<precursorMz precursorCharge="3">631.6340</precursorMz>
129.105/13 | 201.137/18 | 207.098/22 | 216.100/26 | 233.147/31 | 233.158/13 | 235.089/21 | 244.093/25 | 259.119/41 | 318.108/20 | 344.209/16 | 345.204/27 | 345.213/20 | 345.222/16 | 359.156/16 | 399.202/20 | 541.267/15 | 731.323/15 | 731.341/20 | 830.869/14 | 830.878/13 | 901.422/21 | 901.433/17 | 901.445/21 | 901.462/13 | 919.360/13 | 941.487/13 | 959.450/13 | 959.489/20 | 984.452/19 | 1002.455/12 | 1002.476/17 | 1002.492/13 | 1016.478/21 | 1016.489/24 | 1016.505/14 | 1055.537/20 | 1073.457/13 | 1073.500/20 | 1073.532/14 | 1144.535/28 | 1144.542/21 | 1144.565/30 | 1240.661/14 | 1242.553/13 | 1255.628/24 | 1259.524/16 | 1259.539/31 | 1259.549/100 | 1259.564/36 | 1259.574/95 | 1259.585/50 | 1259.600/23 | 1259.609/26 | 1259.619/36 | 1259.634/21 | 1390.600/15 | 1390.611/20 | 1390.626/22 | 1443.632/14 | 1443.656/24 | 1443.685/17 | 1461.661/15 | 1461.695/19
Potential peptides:
* NEDLRSWTAADMAAQIT (high)
Modified residues: none | Chemical formula: C79H125N23O29S | Mass error: +3.6 ppm | Bond coverage: 9 of 16 | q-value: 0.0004 | Neutral mass: 1891.880 Da | Residues the ladder does not order: N1-E2, D3-W7, A14-Q15, I16-T17
Assignments:
| m/z | ion |
|---|---|
| 216.100 | a2 |
| 233.147 | y2 |
| 244.093 | b2 |
| 318.108 | internal ADM |
| 359.156 | internal TAAD |
| 731.323 | b13²⁺ |
| 731.341 | y7-H2O |
| 830.869 | b15²⁺ |
| 901.422 | b7 |
| 984.452 | b8-H2O |
| 1002.455 | b8 |
| 1073.500 | b9 |
| 1144.535 | b10 |
| 1242.553 | b11-NH3 |
| 1259.564 | b11 |
| 1390.611 | b12 |
| 1443.632 | b13-H2O |
| 1461.661 | b13 |

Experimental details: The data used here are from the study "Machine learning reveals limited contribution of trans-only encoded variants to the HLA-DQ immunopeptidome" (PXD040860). Sample source (organism): Homo sapiens. The workflow contained no protease digestion step. The mass spectrometer was TripleTOF 5600.